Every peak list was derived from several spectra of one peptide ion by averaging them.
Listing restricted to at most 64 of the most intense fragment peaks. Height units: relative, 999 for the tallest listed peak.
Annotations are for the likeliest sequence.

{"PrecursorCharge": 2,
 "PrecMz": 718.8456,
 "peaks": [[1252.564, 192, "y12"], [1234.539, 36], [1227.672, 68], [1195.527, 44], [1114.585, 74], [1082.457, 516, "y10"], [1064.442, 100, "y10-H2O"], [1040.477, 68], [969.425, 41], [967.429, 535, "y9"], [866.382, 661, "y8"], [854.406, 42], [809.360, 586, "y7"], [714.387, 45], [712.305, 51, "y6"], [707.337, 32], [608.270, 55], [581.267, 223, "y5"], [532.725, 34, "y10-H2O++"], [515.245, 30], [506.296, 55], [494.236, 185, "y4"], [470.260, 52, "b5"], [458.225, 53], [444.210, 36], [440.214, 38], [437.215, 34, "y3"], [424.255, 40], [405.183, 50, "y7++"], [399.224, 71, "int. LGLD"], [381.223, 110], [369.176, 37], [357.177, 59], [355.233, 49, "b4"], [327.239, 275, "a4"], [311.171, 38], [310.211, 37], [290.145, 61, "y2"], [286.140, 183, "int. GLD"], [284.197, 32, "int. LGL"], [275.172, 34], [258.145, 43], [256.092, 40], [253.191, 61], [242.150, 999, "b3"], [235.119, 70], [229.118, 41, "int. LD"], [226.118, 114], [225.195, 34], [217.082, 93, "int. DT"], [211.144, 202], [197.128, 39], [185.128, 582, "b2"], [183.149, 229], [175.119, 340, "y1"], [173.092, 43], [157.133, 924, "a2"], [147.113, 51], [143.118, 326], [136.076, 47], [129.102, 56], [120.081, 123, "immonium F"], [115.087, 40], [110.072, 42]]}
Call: ALGLDTGPMSGFDR
Reliability: confident, 99%
Elemental formula: C61H97N17O21S; Calculated mass: 1435.6766 Da; Backbone bonds with an ion: 12 of 13; Protein: Probable malonic semialdehyde reductase RutE (rutE, P75894); Location: 138-151

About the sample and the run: Organism of origin: Escherichia coli. Fragmentation | HCD.